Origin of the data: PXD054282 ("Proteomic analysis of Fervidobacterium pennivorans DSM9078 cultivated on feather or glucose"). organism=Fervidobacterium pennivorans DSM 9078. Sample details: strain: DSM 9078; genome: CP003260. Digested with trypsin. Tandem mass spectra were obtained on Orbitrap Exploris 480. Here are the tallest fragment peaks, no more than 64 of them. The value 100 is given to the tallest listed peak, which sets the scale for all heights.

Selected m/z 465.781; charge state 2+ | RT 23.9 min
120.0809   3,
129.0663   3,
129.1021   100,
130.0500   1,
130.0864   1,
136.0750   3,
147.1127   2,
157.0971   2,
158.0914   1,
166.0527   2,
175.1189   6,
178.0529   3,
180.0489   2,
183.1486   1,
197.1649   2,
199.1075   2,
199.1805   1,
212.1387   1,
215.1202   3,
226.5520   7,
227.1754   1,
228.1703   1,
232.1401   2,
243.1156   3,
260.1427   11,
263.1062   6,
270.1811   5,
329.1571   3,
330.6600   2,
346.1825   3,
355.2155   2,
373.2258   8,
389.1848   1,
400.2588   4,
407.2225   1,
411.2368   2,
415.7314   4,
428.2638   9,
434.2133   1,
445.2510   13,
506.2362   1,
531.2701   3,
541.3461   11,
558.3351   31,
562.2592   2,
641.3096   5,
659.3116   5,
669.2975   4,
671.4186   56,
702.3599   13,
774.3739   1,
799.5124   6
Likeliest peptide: MKIIVNGR (99%)
Calculated mass: 929.5481 Da; Share of listed intensity explained: 41%; Cleavages seen: 7 of 7; Measured neutral mass: 929.547 Da
Assigned peaks: 671.42 y6; 558.34 y5; 445.25 y4; 260.14 b2; 373.23 b3; 799.51 y7; 175.12 y1; 400.26 y7++; 346.18 y3; 329.16 y3-NH3; 243.12 b2-NH3; 355.22 b3-H2O; 232.14 y2; 199.18 internal-II-CO; 158.09 y1-NH3; 227.18 internal-II